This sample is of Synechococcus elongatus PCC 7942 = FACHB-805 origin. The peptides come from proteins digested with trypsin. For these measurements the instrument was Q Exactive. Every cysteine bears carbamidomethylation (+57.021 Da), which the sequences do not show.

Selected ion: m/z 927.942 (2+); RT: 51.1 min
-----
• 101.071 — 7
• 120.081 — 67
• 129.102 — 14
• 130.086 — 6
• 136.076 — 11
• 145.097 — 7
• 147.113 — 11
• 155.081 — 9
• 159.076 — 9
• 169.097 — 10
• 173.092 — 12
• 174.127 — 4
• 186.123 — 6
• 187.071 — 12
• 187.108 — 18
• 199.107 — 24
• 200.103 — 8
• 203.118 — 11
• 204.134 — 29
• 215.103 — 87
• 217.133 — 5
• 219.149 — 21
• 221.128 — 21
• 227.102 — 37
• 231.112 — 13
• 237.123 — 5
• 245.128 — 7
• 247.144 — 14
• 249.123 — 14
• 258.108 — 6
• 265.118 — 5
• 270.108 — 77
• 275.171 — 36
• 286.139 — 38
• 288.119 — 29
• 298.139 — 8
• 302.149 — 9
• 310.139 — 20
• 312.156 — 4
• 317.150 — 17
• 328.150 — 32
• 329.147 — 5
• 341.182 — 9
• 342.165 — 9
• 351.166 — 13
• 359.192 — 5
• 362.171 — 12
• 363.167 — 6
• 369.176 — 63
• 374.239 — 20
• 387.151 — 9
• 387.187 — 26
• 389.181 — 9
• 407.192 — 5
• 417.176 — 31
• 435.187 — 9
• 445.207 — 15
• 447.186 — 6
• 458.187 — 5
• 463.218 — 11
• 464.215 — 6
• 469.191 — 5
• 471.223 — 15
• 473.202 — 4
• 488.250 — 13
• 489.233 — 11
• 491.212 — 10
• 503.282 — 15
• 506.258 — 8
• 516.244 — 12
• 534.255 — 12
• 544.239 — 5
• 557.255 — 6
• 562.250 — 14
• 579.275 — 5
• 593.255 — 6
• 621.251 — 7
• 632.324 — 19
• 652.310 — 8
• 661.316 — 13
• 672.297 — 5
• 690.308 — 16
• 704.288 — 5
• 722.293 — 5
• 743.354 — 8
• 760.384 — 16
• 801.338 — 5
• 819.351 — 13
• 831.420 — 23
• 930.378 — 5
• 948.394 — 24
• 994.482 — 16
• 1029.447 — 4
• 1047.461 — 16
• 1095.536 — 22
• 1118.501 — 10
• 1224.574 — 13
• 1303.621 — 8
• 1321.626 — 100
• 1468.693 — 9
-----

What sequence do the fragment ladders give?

Precursor: m/z 927.942; charge: 2+; neutral mass: 1853.869 Da.

y series, read from the C-terminus, beginning at water plus a proton (19.018):
y1 147.113: +128.095 = K
y2 204.134: +57.021 = G
y3 275.171: +71.037 = A
y4 374.239: +99.068 = V
y5 503.282: +129.043 = E
y6 632.324: +129.042 = E
y7 760.384: +128.060 = Q
y8 831.420: +71.036 = A
y9 994.482: +163.062 = Y
y10 1095.536: +101.054 = T
y11 1224.574: +129.038 = E
y12 1321.626: +97.052 = P
y13 1468.693: +147.067 = F
The last y ion falls 386.18 short of MH+, which corresponds to a gap of unknown composition

From a start of one proton (1.007), the b ions read from the N-terminal end:
b2 215.103: +214.096 = a gap that could be D + V
b3 286.139: +71.036 = A
b4 387.187: +101.048 = T
b5 534.255: +147.068 = F

Result: <214.096>ATFPETYAQEEVAGK, incomplete where a mass is shown.

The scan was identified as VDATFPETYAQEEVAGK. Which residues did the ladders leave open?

VD accounts for the 214.096 gap (calc. 214.095).
The peptide's calculated mass is 1853.868 Da.

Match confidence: 99%
Peak assignments: 147.113 y1 | 204.134 y2 | 275.171 y3 | 374.239 y4 | 503.282 y5 | 632.324 y6 | 760.384 y7 | 831.420 y8 | 994.482 y9 | 1095.536 y10 | 1224.574 y11 | 1321.626 y12 | 661.316 y12 2+ | 1468.693 y13 | 215.103 b2 | 286.139 b3 | 387.187 b4 | 534.255 b5 | 129.102 y1-H2O | 130.086 y1-NH3 | 186.123 y2-H2O | 743.354 y7-NH3 | 489.233 y9-NH3 2+ | 1303.621 y12-H2O | 652.310 y12-H2O 2+ | 369.176 b4-H2O | 516.244 b5-H2O | 187.108 a2 | 359.192 a4 | 506.258 a5 | 145.097 internal-AT-CO | 155.081 internal-AT-H2O | 159.076 internal-DA-CO | 173.092 internal-AT | 187.071 internal-DA | 199.107 internal-PE-CO | 200.103 internal-AQ | 217.133 internal-FP-CO | 221.128 internal-TF-CO | 227.102 internal-PE | 231.112 internal-TF-H2O | 237.123 internal-TY-CO | 245.128 internal-FP | 249.123 internal-TF | 258.108 internal-QE | 265.118 internal-TY | 270.108 internal-DAT-H2O | 288.119 internal-DAT | 310.139 internal-PET-H2O | 328.150 internal-PET | 329.147 internal-AQE | 363.167 internal-YAQ | 387.151 internal-QEE | 435.187 internal-DATF | 458.187 internal-AQEE | 464.215 internal-TYAQ | 491.212 internal-PETY | 562.250 internal-PETYA | 690.308 internal-PETYAQ | 101.071 immonium Q | 120.081 immonium F | 136.076 immonium Y